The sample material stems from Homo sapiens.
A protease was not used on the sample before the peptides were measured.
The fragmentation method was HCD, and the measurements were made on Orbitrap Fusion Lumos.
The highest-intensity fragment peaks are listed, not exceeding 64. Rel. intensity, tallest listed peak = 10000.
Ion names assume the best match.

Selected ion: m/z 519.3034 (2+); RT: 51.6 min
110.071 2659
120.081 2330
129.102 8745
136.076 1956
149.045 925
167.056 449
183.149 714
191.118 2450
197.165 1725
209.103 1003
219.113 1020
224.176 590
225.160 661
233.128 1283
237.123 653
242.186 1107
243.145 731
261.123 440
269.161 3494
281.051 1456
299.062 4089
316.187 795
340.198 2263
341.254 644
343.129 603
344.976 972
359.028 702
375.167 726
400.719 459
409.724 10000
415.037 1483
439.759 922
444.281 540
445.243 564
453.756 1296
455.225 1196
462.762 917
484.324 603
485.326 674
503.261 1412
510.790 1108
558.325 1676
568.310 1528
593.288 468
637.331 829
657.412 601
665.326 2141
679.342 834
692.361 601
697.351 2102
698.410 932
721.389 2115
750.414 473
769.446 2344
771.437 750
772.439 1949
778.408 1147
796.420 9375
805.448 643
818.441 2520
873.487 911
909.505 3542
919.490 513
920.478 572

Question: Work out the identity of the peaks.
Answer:
- 110.071: Imm-H
- 219.113: y4-H2O²⁺
- 224.176: b2-H2O
- 225.160: b2-NH3
- 242.186: b2
- 269.161: y2
- 340.198: y3
- 341.254: b3
- 445.243: b8-NH3²⁺
- 453.756: b8²⁺
- 455.225: y4
- 510.790: p-NH3²⁺
- 568.310: y5
- 679.342: y6-H2O
- 697.351: y6
- 698.410: b6
- 769.446: b7
- 778.408: y7-H2O
- 796.420: y7
- 909.505: y8

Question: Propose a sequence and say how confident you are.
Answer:
1) KIVEIDAHI 99%

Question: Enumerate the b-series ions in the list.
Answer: b2, b3, b6, b7 and b8.

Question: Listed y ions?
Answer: y2, y3, y4, y5, y6, y7 and y8.

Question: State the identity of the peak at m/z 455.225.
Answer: The ion at m/z 455.225 is y4, corresponding to the last 4 residues (DAHI), charge 1+.